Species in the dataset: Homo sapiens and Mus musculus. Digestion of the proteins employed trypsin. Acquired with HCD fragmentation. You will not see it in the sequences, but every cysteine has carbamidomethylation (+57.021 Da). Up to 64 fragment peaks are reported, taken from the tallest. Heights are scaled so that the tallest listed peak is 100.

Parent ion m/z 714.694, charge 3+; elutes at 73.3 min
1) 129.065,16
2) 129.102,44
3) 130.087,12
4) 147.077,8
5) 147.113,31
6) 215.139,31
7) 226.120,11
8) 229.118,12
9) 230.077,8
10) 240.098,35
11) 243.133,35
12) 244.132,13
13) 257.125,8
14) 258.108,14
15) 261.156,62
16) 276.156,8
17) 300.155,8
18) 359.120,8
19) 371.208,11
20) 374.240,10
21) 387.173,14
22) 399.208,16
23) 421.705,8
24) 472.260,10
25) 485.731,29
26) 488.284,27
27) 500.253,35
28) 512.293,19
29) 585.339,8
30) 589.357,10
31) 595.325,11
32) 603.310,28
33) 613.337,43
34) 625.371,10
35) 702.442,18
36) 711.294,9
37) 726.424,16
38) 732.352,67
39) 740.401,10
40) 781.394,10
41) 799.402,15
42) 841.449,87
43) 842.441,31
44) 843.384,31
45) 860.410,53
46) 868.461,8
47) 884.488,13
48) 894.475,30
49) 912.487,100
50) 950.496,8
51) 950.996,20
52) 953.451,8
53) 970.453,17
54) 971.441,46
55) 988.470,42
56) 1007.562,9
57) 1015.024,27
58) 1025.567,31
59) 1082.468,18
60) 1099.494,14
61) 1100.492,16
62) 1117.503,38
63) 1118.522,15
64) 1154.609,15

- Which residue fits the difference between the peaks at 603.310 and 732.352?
  The gap equals 129.042 and corresponds to glutamate (E), which has a residue mass of 129.043.

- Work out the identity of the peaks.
  147.11 = y1 +K, 261.16 = y2 +N, 374.24 = y3 +I, 488.28 = y4 +N, 603.31 = y5 +D, 732.35 = y6 +E, 860.41 = y7 +Q, 988.47 = y8 +Q, 1117.50 = y9 +E, 387.17 = b4, 500.25 = b5 +I, 613.34 = b6 +I, 726.42 = b7 +L, 841.45 = b8 +D, 912.49 = b9 +A, 1025.57 = b10 +L, 1154.61 = b11 +E, 129.10 = y1-18, 130.09 = y1-17, 244.13 = y2-17, 843.38 = y7-17, 421.71 = y7-18^2+, 970.45 = y8-18, 971.44 = y8-17, 485.73 = y8-18^2+, 1099.49 = y9-18, 1100.49 = y9-17, 595.33 = b6-18, 894.48 = b9-18, 1007.56 = b10-18, 472.26 = a5, 585.34 = a6, 884.49 = a9, 215.14 = internal LE-28, 229.12 = internal LD, 230.08 = internal DN, 240.10 = internal EQ-18, 243.13 = internal LE, 257.13 = internal QQ, 258.11 = internal EQ, 300.16 = internal LDA, 359.12 = internal EDN, 399.21 = internal PMGI, 512.29 = internal PMGII, 625.37 = internal PMGIIL

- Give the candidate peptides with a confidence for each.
  TPMGIILDALEQQEDNINK
Probability: 98%

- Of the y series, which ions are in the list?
  y1, y2, y3, y4, y5, y6, y7, y8 and y9.

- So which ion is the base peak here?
  The ion observed at m/z 912.487 is b9. It represents the first 9 residues (TPMGIILDA), charge 1+.

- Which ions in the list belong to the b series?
  b4, b5, b6, b7, b8, b9, b10 and b11.

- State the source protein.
  PRA1 family protein 3 (Arl6ip5, Q8R5J9, Mus musculus), residues 160 to 178.